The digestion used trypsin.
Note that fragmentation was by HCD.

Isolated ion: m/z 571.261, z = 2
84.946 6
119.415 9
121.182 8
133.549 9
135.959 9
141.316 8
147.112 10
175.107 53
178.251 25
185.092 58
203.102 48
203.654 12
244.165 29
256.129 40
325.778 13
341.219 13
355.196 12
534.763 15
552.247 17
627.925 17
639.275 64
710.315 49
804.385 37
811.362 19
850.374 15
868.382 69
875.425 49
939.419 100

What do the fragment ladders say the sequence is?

For the precursor at m/z 571.261 in charge state 2+, the neutral mass is 1140.507 Da.

Reading from the C-terminal end, the y series starts at water plus a proton (19.018):
y? 552.247: +533.229 = a stretch that the mass alone does not identify
y? 639.275: +87.028 = S
y? 710.315: +71.040 = A
y? 811.362: +101.047 = T
y? 868.382: +57.020 = G
y? 939.419: +71.037 = A
Beyond the last y ion, up to the whole peptide (MH+): 202.10 = a gap consistent with A + M, or C + V, or T + T

Putting the steps together: [202.10 Da]AGTAS[533.229 Da]. This is not a full sequence.

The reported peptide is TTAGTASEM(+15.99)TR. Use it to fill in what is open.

Gap 202.10 -> TT (202.095)
Gap 533.229 -> EM(+15.99)TR (533.227)
Its calculated mass is 1140.508 Da, and the precursor gives 1140.507.

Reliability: 0.99
Ions assigned: 939.419 y9 | 868.382 y8 | 639.275 y5 | 185.092 b2-H2O | 175.107 a2 | 710.315 y6 | 875.425 y9-CH4SO | 203.102 b2 | 256.129 b3-H2O | 804.385 y8-CH4SO | 811.362 y7 | 552.247 y4 | 850.374 y8-H2O